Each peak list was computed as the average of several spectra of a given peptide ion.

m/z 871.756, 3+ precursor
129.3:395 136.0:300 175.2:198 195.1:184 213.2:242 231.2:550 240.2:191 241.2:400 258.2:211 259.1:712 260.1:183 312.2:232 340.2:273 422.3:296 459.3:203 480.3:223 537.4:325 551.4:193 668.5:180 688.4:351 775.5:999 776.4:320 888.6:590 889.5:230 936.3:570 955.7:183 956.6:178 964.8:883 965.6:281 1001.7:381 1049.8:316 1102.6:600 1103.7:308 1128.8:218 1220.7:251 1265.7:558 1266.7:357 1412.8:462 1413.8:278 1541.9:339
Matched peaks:
129.3: y(1)-H2O
136.0: Y immonium
231.2: a(2)
241.2: b(2)-H2O
258.2: y(2)-NH3
259.1: b(2)
340.2: b(3)-H2O
422.3: y(3)
551.4: y(4)
668.5: b(7)-H2O
688.4: y(5)
775.5: y(6)
776.4: y(6) M+1
888.6: y(7)
889.5: y(7) M+1
936.3: y(15)(2+)
955.7: y(16)-H2O(2+)
964.8: y(16)(2+)
1001.7: y(8)
1049.8: y(18)(2+)
1102.6: y(9)
1103.7: y(9) M+1
1128.8: y(20)(2+)
1265.7: y(10)
1266.7: y(10) M+1
1412.8: y(11)
1413.8: y(11) M+1
1541.9: y(12)
Best hit: EEVGTGLGPTMEFYTLISHEFQK
Confidence: secure
Formula: C118H177N27O38S; Theoretical neutral mass: 2612.2469 Da; Order not shown by the fragments: G4-T5, G6-L7, P9-M11, F21-K23

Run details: The sample was sourced from Zea mays. Fragmentation | HCD. Fragment masses are of low resolution, good to about 0.5 m/z.